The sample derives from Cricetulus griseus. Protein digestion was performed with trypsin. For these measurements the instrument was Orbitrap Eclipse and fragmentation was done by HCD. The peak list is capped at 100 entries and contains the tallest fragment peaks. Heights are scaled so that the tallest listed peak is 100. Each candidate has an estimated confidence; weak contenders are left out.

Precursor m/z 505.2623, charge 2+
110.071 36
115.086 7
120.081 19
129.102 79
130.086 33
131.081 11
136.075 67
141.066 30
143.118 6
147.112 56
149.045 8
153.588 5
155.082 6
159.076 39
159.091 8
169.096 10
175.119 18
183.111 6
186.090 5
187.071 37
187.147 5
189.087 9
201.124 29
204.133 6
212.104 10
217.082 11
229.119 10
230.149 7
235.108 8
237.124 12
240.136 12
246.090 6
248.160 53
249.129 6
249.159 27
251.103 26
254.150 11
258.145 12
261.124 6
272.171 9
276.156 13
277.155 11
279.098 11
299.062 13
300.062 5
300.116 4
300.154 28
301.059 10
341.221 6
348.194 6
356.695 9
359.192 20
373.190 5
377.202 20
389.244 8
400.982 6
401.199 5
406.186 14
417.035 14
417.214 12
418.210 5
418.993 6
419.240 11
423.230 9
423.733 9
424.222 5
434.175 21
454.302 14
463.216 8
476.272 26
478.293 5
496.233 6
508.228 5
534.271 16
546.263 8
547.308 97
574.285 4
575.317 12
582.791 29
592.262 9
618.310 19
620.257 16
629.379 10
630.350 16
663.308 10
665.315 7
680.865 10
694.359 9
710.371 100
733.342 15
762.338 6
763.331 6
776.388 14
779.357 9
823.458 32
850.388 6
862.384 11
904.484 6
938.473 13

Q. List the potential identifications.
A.
- ADLYAVETK 0.99

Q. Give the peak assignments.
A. 147.112 = y1 +K; 248.160 = y2 +T; 377.202 = y3 +E; 476.272 = y4 +V; 547.308 = y5 +A; 710.371 = y6 +Y; 823.458 = y7 +L; 938.473 = y8 +D; 187.071 = b2 +AD; 300.154 = b3 +L; 463.216 = b4 +Y; 129.102 = y1-H2O; 130.086 = y1-NH3; 230.149 = y2-H2O; 359.192 = y3-H2O; 159.076 = a2; 401.199 = AVET internal; 136.075 = imm. Y
Looks chimeric with: ASANMDLMR, charge 2, m/z 504.73; its peaks: 175.119 = y1; 419.240 = y3; 534.271 = y4; 779.357 = y6; 850.388 = y7